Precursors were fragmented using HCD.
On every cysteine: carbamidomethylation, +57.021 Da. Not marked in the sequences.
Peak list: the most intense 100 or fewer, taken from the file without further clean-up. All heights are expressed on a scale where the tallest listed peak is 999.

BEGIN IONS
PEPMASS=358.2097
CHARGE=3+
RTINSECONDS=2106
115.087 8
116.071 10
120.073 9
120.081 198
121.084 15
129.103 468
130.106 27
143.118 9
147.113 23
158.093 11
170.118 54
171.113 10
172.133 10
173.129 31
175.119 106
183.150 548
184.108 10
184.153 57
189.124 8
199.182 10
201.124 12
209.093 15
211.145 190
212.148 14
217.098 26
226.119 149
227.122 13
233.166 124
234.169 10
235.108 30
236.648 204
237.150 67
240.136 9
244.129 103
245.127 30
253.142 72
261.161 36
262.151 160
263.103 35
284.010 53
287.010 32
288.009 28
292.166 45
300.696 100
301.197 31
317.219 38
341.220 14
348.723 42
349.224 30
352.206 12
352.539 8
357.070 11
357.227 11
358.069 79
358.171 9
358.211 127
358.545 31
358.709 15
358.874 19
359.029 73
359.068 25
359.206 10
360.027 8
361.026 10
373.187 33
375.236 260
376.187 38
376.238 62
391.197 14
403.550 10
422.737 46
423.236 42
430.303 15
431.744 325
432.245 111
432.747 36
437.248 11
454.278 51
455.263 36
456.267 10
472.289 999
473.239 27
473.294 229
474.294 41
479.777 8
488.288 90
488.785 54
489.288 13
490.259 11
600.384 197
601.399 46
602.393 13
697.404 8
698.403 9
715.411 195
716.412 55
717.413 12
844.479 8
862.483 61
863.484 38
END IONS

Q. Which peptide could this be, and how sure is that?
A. PIFDKPLSR
Confidence in the match: very strong

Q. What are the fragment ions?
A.
472.289: y4+
183.150: a2+
431.744: y7++
375.236: y3+
473.294: y4+ M+1
236.648: y4++
120.081: immonium F
600.384: y5+
715.411: y6+
211.145: b2+
262.151: y2+
358.211: precursor+++
233.166: internal-IF-CO
432.245: y7++ M+1
175.119: y1+
244.129: internal-DK
300.696: y5++
488.288: y8++
237.150: y4++ M+1
376.238: y3+ M+1
862.483: y7+
184.153: a2+ M+1
716.412: y6+ M+1
454.278: y4-H2O+
422.737: y7-H2O++
292.166: b5-H2O++
423.236: y7-H2O++ M+1
474.294: y4+ M+2
863.484: y7+ M+1
376.187: internal-IFD
432.747: y7++ M+2
261.161: internal-IF
455.263: y4-NH3+
263.103: internal-FD
301.197: y5++ M+1
358.545: precursor+++ M+1
173.129: internal-LS-CO
245.127: y2-NH3+
235.108: internal-FD-CO
473.239: b4+
121.084: immonium F M+1
391.197: internal-FDK
212.148: b2+ M+1
717.413: y6+ M+2
352.206: precursor-H2O+++
201.124: internal-LS
158.093: y1-NH3+
357.227: y3-H2O+
234.169: internal-IF-CO M+1
456.267: y4-NH3+ M+1
697.404: y6-H2O+
479.777: y8-NH3++
352.539: precursor-H2O+++ M+1

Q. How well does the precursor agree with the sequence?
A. From the calculated m/z, 358.2098, an error of -0.4 ppm follows.

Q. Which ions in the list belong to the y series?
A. y1, y2, y3, y4, y5, y6, y7 and y8.

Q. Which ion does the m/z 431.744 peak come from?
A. The peak at m/z 431.744 is the ion y7++, which here means the last 7 residues (FDKPLSR), charge 2+.